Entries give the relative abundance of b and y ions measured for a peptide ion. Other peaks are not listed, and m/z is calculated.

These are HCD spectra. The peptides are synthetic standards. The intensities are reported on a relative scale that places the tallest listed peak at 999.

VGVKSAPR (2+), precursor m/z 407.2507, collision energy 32
157.097 | 130 "b2+"
175.119 | 230 "y1+"
256.166 | 10 "b3+"
272.172 | 90 "y2+"
279.672 | 300 "y5++"
320.195 | 20 "b7++"
329.206 | 90 "y6++"
343.209 | 140 "y3+"
357.716 | 420 "y7++"
430.241 | 999 "y4+"
542.330 | 20 "b6+"
558.336 | 719 "y5+"
657.404 | 90 "y6+"
714.426 | 250 "y7+"

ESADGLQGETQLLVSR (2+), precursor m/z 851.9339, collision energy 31
175.119 | 100 "y1+"
217.082 | 50 "b2+"
262.151 | 480 "y2+"
288.119 | 20 "b3+"
361.219 | 400 "y3+"
403.146 | 50 "b4+"
460.167 | 70 "b5+"
474.303 | 290 "y4+"
565.812 | 20 "y10++"
573.251 | 90 "b6+"
587.388 | 160 "y5+"
701.310 | 40 "b7+"
715.446 | 120 "y6+"
758.332 | 10 "b8+"
816.494 | 330 "y7+"
945.536 | 130 "y8+"
1002.558 | 999 "y9+"
1130.616 | 589 "y10+"
1243.700 | 80 "y11+"
1300.722 | 140 "y12+"
1415.749 | 60 "y13+"

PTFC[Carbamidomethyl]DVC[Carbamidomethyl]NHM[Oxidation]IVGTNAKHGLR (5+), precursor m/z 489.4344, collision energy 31
175.119 | 280 "y1+"
199.108 | 260 "b2+"
204.131 | 90 "y5+++"
241.645 | 140 "y4++"
305.693 | 60 "y5++"
341.211 | 150 "y6++"
345.224 | 290 "y3+"
346.176 | 100 "b3+"
398.233 | 110 "y7++"
448.757 | 110 "y8++"
477.267 | 999 "y9++"
482.283 | 689 "y4+"
483.930 | 120 "y13+++"
506.207 | 170 "b4+"
521.944 | 140 "y14+++"
526.802 | 200 "y10++"
566.221 | 110 "b9++"
575.287 | 480 "y15+++"
583.344 | 120 "y11++"
608.310 | 180 "y16+++"
610.378 | 260 "y5+"
621.234 | 979 "b5+"
639.739 | 320 "b10++"
656.861 | 100 "y12++"
681.415 | 180 "y6+"
696.281 | 100 "b11++"
720.302 | 60 "b6+"
725.391 | 90 "y13++"
795.458 | 150 "y7+"
896.506 | 40 "y8+"
953.528 | 130 "y9+"
1052.596 | 40 "y10+"

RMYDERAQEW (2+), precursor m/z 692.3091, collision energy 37
205.097 | 210 "y1+"
288.149 | 60 "b2+"
426.195 | 200 "b6++"
451.212 | 140 "b3+"
461.714 | 70 "b7++"
525.743 | 50 "b8++"
566.239 | 999 "b4+"
590.264 | 190 "b9++"
689.337 | 140 "y5+"
695.282 | 190 "b5+"
818.379 | 749 "y6+"
922.420 | 60 "b7+"
933.406 | 80 "y7+"
1096.469 | 190 "y8+"
1227.510 | 190 "y9+"

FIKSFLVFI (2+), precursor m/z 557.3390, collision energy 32
132.102 | 360 "y1+"
261.160 | 120 "b2+"
279.170 | 999 "y2+"
476.287 | 240 "b4+"
623.355 | 130 "b5+"
736.439 | 360 "b6+"
835.508 | 549 "b7+"
853.518 | 80 "y7+"
982.576 | 70 "b8+"

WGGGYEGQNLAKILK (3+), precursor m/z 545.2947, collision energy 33
147.113 | 869 "y1+"
244.108 | 200 "b2+"
260.197 | 759 "y2+"
301.130 | 30 "b3+"
343.252 | 120 "y6++"
358.151 | 60 "b4+"
373.281 | 410 "y3+"
400.274 | 40 "y7++"
492.814 | 290 "y9++"
501.376 | 370 "y4+"
521.214 | 110 "b5+"
557.335 | 220 "y10++"
572.413 | 949 "y5+"
638.867 | 50 "y11++"
650.257 | 50 "b6+"
667.377 | 200 "y12++"
685.497 | 420 "y6+"
695.888 | 290 "y13++"
707.278 | 110 "b7+"
724.399 | 999 "y14++"
799.540 | 779 "y7+"
927.599 | 110 "y8+"
984.620 | 659 "y9+"
1113.663 | 250 "y10+"

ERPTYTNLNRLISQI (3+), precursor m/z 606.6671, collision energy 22
132.102 | 120 "y1+"
260.160 | 50 "y2+"
347.193 | 150 "y3+"
374.685 | 10 "b6++"
431.706 | 40 "b7++"
488.248 | 60 "b8++"
623.320 | 70 "b10++"
647.315 | 20 "b5+"
679.862 | 180 "b11++"
736.404 | 999 "b12++"
748.362 | 10 "b6+"
779.920 | 240 "b13++"
843.505 | 40 "y7+"
843.950 | 569 "b14++"
862.405 | 50 "b7+"

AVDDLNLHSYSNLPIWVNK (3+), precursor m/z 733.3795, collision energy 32
147.113 | 160 "y1+"
171.113 | 559 "b2+"
261.156 | 519 "y2+"
286.140 | 90 "b3+"
360.224 | 290 "y3+"
378.724 | 190 "y6++"
401.167 | 80 "b4+"
514.251 | 20 "b5+"
546.303 | 529 "y4+"
628.294 | 30 "b6+"
659.388 | 100 "y5+"
665.307 | 20 "b12++"
721.849 | 30 "b13++"
729.380 | 160 "y12++"
741.378 | 10 "b7+"
756.440 | 999 "y6+"
770.376 | 20 "b14++"
785.922 | 30 "y13++"
842.944 | 50 "y14++"
869.524 | 70 "y7+"
878.437 | 60 "b8+"
899.486 | 50 "y15++"
956.999 | 80 "y16++"
965.469 | 50 "b9+"
983.567 | 50 "y8+"
1014.513 | 310 "y17++"
1064.047 | 20 "y18++"
1070.599 | 100 "y9+"
1128.532 | 30 "b10+"
1215.564 | 40 "b11+"
1233.663 | 90 "y10+"
1320.695 | 170 "y11+"
1329.607 | 110 "b12+"
1442.691 | 40 "b13+"
1457.754 | 100 "y12+"

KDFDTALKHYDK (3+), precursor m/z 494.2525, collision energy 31
147.113 | 485 "y1+"
244.129 | 143 "b2+"
262.140 | 200 "y2+"
281.635 | 243 "y4++"
345.682 | 86 "y5++"
391.198 | 29 "b3+"
402.224 | 100 "y6++"
425.203 | 271 "y3+"
437.743 | 71 "y7++"
488.267 | 599 "y8++"
506.225 | 214 "b4+"
528.777 | 43 "b9++"
545.780 | 171 "y9++"
562.262 | 613 "y4+"
607.272 | 86 "b5+"
610.309 | 143 "b10++"
619.314 | 385 "y10++"
667.822 | 385 "b11++"
676.828 | 999 "y11++"
678.309 | 171 "b6+"
690.357 | 328 "y5+"
791.393 | 100 "b7+"
803.441 | 171 "y6+"
874.478 | 86 "y7+"
919.488 | 29 "b8+"
975.526 | 57 "y8+"
1090.553 | 57 "y9+"